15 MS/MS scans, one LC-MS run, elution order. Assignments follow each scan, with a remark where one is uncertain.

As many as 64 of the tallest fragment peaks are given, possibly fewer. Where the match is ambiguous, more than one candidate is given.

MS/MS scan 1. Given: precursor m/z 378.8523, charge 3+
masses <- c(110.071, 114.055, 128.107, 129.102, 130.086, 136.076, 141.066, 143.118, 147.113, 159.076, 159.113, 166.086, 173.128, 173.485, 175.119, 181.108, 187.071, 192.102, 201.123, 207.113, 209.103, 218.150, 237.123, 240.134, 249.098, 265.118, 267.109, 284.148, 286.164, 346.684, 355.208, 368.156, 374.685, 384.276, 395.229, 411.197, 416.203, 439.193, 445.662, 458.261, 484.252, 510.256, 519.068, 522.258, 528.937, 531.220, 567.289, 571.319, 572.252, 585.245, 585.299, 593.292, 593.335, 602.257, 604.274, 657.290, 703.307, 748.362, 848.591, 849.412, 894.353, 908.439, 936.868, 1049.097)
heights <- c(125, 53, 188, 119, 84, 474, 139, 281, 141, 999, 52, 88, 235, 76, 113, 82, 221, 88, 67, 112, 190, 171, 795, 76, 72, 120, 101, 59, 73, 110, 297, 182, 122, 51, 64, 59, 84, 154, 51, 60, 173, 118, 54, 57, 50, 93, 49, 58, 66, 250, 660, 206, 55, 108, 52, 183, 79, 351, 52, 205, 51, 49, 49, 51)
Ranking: no peptide assigned

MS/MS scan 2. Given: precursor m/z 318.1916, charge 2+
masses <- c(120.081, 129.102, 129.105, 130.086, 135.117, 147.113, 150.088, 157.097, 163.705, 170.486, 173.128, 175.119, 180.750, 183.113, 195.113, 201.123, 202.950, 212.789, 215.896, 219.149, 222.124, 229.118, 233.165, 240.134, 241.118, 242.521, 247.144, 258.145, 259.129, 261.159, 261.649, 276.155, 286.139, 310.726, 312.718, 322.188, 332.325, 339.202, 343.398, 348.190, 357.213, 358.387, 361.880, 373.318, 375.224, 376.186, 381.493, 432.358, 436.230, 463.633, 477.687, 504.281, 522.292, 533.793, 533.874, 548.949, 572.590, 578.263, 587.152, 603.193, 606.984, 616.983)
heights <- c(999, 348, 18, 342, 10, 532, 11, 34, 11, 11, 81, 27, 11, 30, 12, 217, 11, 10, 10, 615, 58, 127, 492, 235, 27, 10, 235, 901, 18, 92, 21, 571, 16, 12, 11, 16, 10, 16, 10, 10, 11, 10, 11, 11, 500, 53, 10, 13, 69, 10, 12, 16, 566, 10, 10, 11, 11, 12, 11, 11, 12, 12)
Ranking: none found

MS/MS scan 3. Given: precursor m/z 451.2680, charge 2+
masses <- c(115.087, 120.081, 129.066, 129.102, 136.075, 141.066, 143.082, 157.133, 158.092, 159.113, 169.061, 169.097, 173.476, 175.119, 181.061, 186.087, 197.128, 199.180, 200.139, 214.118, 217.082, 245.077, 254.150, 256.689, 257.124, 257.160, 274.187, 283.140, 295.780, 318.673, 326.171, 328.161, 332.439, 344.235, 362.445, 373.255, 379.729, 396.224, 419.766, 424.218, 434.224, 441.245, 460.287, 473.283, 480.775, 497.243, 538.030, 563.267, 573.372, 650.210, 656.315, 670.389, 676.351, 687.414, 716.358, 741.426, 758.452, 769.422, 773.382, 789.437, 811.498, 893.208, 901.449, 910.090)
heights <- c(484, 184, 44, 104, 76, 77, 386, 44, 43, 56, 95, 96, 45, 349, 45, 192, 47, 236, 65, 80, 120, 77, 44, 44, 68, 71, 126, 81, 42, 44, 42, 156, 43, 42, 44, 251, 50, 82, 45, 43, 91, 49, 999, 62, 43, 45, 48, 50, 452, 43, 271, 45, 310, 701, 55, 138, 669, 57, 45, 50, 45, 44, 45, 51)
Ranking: unidentified

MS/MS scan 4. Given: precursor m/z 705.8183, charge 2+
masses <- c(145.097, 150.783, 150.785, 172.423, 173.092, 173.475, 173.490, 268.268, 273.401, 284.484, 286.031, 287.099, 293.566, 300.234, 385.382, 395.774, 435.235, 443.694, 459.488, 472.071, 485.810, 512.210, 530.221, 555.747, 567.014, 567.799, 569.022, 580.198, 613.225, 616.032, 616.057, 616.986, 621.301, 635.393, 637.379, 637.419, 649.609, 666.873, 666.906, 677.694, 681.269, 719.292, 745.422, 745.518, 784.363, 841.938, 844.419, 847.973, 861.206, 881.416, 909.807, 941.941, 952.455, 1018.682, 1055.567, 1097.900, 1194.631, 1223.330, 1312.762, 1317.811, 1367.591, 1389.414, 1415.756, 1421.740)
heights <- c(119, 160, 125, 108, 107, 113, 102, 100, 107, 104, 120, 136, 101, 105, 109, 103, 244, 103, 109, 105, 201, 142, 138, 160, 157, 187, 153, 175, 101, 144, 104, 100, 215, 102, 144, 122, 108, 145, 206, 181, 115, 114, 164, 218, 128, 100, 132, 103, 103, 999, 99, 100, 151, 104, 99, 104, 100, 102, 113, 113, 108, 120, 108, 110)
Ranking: unassigned

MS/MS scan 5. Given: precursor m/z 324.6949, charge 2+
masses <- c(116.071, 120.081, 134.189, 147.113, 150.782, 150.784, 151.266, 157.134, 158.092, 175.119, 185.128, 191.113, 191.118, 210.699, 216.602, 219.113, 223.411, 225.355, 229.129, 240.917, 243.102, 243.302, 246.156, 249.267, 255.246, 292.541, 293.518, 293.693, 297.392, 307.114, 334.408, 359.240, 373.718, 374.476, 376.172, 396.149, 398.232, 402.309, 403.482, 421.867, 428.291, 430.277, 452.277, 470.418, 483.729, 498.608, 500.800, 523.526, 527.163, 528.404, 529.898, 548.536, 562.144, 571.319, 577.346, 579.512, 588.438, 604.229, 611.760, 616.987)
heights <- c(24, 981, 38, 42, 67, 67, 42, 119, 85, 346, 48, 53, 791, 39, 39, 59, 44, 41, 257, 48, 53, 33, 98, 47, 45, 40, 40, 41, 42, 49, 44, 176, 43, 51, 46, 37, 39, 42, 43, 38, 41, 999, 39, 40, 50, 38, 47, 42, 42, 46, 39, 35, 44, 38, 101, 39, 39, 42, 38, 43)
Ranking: not identified

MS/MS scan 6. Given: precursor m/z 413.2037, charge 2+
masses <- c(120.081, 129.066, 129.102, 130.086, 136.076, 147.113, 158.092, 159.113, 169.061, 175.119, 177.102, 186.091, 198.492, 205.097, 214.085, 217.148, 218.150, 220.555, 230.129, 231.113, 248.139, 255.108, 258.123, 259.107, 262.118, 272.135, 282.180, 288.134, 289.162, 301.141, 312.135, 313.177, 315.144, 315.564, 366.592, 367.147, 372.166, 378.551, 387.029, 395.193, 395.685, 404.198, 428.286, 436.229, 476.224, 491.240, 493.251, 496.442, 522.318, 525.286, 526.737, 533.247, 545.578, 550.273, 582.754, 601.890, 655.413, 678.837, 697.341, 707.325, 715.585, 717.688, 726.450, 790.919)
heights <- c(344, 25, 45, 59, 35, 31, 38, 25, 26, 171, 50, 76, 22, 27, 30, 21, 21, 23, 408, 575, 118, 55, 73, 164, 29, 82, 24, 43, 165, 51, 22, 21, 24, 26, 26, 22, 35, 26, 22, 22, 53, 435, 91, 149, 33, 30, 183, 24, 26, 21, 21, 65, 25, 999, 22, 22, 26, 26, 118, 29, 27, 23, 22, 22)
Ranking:
  QFGGFNR (prob. 0.99)
Organism: Chlamydomonas reinhardtii
Stretches of unproven order: none
Peak assignments: y5+ 550.273, precursor-H2O++ 404.198, F immonium 120.081, y4+ 493.251, y1+ 175.119, y2+ 289.162, b2-NH3+ 259.107, y3+ 436.229, y6+ 697.341, a2+ 248.139, y2-NH3+ 272.135, b2-H2O+ 258.123, y5-NH3+ 533.247, internal FG-CO 177.102, y1-NH3+ 158.092, b4-H2O+ 372.166, y4-NH3+ 476.224, internal FN 262.118, internal FG 205.097, b3-H2O+ 315.144

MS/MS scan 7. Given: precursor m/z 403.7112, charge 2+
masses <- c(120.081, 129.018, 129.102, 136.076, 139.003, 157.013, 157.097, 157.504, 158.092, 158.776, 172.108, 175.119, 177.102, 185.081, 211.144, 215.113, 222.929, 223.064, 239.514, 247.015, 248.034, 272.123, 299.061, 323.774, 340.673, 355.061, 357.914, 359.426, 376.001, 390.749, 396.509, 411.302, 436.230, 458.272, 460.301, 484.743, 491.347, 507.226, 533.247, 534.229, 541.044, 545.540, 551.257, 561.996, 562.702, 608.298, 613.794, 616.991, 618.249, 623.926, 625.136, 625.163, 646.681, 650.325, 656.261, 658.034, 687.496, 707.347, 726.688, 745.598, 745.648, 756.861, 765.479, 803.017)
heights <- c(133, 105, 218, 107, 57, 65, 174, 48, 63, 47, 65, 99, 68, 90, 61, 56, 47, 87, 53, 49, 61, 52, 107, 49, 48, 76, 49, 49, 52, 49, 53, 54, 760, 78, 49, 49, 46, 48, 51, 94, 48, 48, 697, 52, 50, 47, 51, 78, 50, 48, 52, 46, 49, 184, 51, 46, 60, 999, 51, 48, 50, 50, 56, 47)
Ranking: unassigned

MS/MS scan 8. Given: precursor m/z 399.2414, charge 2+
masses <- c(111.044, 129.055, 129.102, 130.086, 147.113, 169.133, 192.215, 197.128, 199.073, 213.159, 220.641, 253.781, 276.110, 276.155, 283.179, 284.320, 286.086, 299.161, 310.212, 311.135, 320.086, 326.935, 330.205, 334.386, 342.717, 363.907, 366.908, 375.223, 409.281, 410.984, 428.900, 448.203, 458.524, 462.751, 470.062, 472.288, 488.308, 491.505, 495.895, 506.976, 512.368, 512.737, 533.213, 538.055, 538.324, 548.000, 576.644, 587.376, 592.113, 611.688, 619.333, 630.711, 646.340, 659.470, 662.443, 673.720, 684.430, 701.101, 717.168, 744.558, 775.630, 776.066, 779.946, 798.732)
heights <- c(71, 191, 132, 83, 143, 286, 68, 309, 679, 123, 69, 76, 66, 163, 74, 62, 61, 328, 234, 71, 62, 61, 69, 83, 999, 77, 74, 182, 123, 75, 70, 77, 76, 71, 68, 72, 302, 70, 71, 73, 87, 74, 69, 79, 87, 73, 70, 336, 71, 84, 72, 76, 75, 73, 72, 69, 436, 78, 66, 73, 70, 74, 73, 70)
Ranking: no confident match

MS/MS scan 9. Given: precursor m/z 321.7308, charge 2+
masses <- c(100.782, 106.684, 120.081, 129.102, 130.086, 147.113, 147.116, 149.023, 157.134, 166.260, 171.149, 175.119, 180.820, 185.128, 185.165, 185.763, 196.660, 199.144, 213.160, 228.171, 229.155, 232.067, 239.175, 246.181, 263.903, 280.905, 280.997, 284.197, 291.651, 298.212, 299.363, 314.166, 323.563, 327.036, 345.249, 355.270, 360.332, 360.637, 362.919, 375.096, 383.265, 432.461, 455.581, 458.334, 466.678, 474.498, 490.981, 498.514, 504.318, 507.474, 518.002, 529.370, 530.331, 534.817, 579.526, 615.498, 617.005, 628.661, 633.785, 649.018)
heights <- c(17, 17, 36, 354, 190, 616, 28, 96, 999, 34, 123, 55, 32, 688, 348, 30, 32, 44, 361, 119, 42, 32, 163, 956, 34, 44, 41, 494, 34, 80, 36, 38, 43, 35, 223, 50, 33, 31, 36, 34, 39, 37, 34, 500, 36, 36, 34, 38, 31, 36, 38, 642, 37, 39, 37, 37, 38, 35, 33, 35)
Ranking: unassigned

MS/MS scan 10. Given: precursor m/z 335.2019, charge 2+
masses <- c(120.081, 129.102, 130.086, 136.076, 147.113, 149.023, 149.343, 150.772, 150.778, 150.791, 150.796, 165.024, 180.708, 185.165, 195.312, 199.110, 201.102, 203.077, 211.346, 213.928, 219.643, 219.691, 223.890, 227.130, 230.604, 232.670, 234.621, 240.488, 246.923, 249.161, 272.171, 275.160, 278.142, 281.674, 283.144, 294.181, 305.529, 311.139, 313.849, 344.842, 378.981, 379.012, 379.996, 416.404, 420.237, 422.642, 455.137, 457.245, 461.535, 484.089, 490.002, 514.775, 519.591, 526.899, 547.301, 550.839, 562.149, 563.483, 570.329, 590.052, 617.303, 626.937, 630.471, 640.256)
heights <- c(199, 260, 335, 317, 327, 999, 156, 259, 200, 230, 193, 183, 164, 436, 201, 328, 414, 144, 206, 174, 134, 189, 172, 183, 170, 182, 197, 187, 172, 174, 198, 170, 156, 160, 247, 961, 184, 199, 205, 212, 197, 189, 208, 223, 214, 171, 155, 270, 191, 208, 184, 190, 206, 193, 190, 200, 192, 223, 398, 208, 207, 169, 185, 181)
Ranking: unknown

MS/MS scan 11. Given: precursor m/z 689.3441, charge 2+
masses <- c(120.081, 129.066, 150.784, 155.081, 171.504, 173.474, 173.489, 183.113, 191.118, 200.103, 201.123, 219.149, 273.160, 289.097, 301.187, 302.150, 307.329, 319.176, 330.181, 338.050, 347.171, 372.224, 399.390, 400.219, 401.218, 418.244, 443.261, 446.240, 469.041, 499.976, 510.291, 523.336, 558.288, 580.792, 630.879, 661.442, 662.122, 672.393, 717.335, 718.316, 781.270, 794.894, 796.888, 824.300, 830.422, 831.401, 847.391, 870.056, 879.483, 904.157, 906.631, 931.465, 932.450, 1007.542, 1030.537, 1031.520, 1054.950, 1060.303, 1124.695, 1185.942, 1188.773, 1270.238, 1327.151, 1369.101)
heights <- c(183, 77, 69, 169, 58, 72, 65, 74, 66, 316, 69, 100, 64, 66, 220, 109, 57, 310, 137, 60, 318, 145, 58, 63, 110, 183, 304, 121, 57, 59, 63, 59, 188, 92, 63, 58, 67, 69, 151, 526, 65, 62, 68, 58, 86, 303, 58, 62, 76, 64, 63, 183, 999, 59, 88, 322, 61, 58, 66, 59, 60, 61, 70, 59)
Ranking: unassigned

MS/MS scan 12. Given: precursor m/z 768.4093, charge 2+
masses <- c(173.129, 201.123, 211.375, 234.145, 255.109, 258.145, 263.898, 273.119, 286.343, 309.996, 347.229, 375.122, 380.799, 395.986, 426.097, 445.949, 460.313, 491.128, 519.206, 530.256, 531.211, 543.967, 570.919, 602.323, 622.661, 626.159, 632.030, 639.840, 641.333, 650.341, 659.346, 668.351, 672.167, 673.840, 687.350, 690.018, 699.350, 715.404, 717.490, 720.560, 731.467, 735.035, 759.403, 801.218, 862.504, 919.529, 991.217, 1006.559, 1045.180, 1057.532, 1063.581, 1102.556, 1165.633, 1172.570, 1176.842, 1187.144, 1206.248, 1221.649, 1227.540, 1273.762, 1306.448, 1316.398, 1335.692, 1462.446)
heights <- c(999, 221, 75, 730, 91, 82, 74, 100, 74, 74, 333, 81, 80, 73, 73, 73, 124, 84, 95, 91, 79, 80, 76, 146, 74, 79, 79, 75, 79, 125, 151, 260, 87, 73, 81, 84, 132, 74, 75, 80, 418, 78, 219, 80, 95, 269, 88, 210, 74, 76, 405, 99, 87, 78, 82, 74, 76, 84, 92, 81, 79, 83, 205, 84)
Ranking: unknown

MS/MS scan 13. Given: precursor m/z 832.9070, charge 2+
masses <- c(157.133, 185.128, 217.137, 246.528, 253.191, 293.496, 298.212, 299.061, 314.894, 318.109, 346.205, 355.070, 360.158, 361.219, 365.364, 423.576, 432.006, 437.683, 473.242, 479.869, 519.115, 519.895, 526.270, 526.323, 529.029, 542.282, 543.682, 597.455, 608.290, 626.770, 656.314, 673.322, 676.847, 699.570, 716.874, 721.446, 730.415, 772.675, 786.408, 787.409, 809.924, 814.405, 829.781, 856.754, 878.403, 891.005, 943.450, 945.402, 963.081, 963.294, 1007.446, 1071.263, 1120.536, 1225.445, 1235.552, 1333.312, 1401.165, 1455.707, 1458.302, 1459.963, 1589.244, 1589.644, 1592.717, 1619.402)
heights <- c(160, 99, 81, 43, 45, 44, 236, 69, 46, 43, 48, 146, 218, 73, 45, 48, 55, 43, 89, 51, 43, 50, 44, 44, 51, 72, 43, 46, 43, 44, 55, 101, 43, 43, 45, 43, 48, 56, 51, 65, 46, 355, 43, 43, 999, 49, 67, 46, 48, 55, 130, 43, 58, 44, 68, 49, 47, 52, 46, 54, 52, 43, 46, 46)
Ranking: unassigned

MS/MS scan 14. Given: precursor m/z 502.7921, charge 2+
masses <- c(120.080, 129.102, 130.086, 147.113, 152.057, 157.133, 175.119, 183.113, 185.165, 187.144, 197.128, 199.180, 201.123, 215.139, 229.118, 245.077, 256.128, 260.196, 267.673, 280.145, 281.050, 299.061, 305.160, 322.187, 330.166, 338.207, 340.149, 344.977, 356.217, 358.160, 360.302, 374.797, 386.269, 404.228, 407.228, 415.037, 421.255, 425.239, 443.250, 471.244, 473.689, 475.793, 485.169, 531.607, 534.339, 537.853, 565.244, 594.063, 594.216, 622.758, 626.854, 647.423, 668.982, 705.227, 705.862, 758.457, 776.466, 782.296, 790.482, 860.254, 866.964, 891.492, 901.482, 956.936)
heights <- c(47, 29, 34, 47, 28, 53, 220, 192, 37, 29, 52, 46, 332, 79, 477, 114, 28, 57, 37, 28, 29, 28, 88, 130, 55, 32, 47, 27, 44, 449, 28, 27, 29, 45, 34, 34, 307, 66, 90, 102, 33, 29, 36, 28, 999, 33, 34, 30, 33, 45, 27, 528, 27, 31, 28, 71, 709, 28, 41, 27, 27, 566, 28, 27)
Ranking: no confident match

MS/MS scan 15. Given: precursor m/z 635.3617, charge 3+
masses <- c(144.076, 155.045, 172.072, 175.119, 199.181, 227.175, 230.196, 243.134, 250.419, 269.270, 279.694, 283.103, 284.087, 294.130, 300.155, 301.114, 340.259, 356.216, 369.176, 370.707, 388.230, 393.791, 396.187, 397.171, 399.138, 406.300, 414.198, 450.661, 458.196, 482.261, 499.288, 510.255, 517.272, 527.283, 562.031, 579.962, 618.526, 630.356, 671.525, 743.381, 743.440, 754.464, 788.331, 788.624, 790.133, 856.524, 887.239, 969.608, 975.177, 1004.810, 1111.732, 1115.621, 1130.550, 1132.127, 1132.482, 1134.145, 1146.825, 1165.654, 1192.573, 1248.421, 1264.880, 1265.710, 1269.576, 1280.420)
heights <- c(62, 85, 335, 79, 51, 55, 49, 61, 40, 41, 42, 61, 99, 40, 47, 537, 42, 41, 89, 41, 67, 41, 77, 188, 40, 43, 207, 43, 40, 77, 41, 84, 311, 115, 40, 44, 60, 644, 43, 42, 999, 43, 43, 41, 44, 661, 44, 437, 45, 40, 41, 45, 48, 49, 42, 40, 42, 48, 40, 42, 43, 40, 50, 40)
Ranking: none found

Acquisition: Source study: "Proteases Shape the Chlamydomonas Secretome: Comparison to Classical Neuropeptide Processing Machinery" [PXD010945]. Derived from Chlamydomonas reinhardtii. Soluble mating secretome separated by SDS-PAGE, gel slices in-gel digested with trypsin; nanoUPLC C18 reversed-phase, 3-35% acetonitrile gradient, Orbitrap Fusion DDA; Mascot search. Recorded for this sample: material: soluble secretome of mating gametes; extract: SDS-PAGE gel slice, tryptic digest. The proteins had been digested by trypsin. MS used: Orbitrap Fusion.